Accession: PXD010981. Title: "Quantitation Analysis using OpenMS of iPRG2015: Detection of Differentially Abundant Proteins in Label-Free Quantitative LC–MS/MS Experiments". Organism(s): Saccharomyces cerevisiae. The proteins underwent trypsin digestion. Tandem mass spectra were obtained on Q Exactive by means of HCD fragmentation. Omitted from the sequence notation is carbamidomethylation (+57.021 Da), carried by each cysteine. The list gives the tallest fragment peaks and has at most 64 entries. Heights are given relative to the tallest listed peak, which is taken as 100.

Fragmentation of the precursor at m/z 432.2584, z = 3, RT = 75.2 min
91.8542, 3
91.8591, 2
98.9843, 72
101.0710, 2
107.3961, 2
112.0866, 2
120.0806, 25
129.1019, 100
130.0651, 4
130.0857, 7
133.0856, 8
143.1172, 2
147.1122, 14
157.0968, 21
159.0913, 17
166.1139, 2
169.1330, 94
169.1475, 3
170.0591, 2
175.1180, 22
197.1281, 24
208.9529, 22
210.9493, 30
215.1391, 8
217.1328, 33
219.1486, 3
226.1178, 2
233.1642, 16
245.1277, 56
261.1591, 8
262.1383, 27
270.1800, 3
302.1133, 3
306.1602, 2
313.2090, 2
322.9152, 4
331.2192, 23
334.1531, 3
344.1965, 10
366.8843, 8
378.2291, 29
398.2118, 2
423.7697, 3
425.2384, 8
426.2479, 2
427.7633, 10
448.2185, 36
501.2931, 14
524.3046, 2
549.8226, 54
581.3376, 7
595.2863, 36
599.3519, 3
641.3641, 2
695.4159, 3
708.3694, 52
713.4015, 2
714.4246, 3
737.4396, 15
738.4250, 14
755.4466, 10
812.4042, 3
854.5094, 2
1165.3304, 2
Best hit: PVPFVPVLDRR
Certainty: 99%
Elemental formula: C61H99N17O14 | Calculated mass: 1293.7557 Da | Share of listed intensity explained: 38% | Organism: Saccharomyces cerevisiae | Observed mass: 1293.753 Da | Stretches of unproven order: P6-D9
Labelled peaks: 112.0866 = immonium R-NH3, 120.0806 = immonium F, 166.1139 = y2 2+, 169.1330 = a2, 175.1180 = y1, 197.1281 = b2, 313.2090 = y2-H2O, 331.2192 = y2, 344.1965 = int VPF, 366.8843 = y9 3+, 378.2291 = y6 2+, 425.2384 = int PVLD, 427.7633 = y7 2+, 501.2931 = y8 2+, 549.8226 = y9 2+, 581.3376 = int PVLDR, 599.3519 = y10 2+, 641.3641 = y5-NH3, 737.4396 = y6-H2O, 738.4250 = y6-NH3, 755.4466 = y6, 854.5094 = y7